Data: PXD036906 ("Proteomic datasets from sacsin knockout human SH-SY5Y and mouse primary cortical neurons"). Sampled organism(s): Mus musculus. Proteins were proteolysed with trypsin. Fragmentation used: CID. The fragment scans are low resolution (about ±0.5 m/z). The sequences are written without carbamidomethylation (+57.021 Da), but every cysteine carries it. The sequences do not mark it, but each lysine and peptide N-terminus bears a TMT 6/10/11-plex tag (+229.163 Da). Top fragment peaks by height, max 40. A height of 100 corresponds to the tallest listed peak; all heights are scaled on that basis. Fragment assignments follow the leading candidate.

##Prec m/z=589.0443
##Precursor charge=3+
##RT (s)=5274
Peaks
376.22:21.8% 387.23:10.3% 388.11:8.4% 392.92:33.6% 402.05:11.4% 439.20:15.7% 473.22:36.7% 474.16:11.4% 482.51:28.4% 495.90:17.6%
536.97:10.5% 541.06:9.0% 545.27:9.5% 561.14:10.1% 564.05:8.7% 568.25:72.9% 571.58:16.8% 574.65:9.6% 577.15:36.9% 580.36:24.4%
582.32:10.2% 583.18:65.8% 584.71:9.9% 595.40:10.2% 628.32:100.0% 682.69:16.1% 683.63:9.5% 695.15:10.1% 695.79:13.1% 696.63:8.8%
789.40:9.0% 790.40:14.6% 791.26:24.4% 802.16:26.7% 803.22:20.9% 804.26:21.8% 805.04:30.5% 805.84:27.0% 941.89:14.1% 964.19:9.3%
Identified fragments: 376.22: y1 +K | 495.90: y5²⁺ | 682.69: y8²⁺ +FII | 473.22: b7²⁺ | 695.79: b9²⁺ +SK | 583.18: p-H2O³⁺
Top hit: GDFIIIGSKK
Reliability: 0.90
Precursor error: -0.4 ppm | Share of listed intensity explained: 20% | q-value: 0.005 | Precursor neutral mass: 1764.111 Da